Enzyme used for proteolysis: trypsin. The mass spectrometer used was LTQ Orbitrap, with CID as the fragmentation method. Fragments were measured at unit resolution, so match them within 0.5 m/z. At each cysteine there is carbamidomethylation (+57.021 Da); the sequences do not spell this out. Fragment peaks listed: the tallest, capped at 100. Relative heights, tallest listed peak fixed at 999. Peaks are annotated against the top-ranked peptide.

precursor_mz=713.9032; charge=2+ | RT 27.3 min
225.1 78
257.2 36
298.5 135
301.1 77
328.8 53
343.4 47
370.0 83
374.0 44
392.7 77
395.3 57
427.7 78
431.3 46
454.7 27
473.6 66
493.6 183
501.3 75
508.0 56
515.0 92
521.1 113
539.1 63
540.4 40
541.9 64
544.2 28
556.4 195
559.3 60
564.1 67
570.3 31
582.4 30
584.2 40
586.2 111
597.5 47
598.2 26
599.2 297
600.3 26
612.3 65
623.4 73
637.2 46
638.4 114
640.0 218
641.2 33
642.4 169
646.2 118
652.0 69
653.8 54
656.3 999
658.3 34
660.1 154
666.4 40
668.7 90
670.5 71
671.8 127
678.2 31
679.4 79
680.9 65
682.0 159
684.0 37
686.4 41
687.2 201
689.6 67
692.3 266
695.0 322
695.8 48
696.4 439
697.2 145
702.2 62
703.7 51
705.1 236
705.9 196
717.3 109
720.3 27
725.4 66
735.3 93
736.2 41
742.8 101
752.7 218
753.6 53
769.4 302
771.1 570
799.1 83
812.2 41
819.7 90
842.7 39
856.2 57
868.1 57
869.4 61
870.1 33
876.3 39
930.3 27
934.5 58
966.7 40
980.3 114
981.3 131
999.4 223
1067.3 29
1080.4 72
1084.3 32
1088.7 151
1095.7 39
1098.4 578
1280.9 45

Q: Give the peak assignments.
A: 656.3 [y8], 1098.4 [y12], 771.1 [b8], 769.4 [y9], 999.4 [y11], 640.0 [b7-H2O], 301.1 [a4], 1080.4 [y12-H2O], 539.1 [b6-H2O], 559.3 [y7], 431.3 [y5], 658.3 [b7], 641.2 [b7-H2O iso1], 1067.3 [b12]

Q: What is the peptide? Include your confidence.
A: GTGIVETLPGAAGGVK (99%)